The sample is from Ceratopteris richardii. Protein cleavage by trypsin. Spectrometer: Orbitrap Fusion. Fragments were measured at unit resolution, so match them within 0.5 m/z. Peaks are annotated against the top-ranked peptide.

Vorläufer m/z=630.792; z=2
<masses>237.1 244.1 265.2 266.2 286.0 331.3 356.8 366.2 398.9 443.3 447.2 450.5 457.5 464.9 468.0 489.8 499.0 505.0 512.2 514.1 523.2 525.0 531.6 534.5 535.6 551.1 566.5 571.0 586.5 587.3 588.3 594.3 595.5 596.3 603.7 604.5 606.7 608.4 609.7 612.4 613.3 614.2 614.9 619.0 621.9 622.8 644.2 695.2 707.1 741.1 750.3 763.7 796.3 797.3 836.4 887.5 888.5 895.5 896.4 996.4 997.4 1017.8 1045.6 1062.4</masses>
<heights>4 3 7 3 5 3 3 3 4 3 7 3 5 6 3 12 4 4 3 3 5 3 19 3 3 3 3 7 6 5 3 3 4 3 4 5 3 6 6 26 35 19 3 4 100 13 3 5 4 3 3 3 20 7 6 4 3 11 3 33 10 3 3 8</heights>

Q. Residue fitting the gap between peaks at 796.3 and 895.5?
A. The separation is 99.2, consistent with valine (V) at residue mass 99.1.

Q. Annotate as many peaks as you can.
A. 796.3 y7; 895.5 y8 +V; 996.4 y9 +T; 265.2 b2 +TY; 366.2 b3 +T; 489.8 y9-18^2+; 447.2 b4-18; 237.1 a2; 621.9 precursor-18^2+; 797.3 y7 13C; 896.4 y8 13C; 997.4 y9 13C

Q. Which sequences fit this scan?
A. TYTVTC(cam)ETSAK
Assignment confidence: very high

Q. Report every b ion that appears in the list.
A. b2 and b3.